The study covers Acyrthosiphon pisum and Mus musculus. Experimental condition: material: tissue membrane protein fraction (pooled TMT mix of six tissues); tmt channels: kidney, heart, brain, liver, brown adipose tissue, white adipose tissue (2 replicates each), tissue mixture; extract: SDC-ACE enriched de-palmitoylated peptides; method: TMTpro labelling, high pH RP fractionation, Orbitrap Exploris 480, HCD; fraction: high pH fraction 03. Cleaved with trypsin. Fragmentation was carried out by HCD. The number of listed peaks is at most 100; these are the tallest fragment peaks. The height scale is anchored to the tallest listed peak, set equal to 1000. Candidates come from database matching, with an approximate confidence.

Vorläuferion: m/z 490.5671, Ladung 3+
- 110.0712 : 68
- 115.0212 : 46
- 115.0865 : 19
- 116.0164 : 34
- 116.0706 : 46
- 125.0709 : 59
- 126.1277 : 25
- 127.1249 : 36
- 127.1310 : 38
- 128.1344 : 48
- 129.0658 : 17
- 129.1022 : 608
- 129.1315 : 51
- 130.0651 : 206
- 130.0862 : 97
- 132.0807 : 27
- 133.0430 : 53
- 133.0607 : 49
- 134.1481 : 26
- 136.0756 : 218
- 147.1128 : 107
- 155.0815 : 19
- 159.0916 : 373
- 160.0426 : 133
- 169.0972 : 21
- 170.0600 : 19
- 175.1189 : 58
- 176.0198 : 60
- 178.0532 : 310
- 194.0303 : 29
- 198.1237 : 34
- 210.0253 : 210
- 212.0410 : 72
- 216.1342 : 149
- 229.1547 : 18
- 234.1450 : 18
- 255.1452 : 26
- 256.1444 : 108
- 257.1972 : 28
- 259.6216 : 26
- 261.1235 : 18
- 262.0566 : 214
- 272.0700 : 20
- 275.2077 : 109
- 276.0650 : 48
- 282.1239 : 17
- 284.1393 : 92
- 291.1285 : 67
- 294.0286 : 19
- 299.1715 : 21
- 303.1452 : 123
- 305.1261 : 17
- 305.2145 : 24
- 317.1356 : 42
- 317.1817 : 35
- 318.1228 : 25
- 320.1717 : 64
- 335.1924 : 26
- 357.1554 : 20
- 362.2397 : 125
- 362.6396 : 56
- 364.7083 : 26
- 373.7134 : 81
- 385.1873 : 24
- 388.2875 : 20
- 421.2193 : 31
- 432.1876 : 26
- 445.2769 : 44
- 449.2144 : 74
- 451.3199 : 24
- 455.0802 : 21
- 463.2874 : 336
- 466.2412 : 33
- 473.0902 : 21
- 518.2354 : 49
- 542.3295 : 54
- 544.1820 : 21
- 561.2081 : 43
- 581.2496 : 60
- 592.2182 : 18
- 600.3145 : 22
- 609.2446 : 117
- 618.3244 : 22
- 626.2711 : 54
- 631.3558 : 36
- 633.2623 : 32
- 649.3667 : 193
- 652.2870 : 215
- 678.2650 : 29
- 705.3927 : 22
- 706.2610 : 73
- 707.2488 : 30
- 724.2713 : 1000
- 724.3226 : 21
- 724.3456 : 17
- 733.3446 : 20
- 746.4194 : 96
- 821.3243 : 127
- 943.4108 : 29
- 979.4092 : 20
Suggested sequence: YREC(cam)DPWTSKK - secure
PTMs: carbamidomethylation on C4; Chemical formula: C64H96N18O20S; Calculated mass: 1468.6769 Da; Mass error: +1.7 ppm; Organism: Mus musculus; Neutral mass: 1468.679 Da
Matched peaks: {"724.2713": "b5", "129.1022": "y1-H2O", "159.0916": "imm(W)", "463.2874": "y4", "136.0756": "imm(Y)", "649.3667": "y5", "216.1342": "int. SK", "821.3243": "b6", "362.2397": "y3", "303.1452": "b2-NH3", "609.2446": "b4", "275.2077": "y2", "256.1444": "int. PW-CO", "147.1128": "y1", "130.0862": "y1-NH3", "746.4194": "y6", "284.1393": "int. PW", "373.7134": "y6^2", "449.2144": "b3", "706.2610": "b5-H2O", "320.1717": "b2", "581.2496": "a4", "362.6396": "b5^2", "133.0430": "imm(C(cam))", "276.0650": "int. C(cam)D", "445.2769": "y4-H2O", "561.2081": "int. REC(cam)D", "631.3558": "y5-H2O", "317.1817": "int. TSK", "198.1237": "int. SK-H2O", "421.2193": "a3", "707.2488": "b5-NH3", "257.1972": "y2-H2O", "432.1876": "b3-NH3", "364.7083": "y6-H2O^2", "385.1873": "int. PWT", "600.3145": "int. PWTSK", "299.1715": "int. TSK-H2O", "592.2182": "b4-NH3", "305.1261": "b4^2"}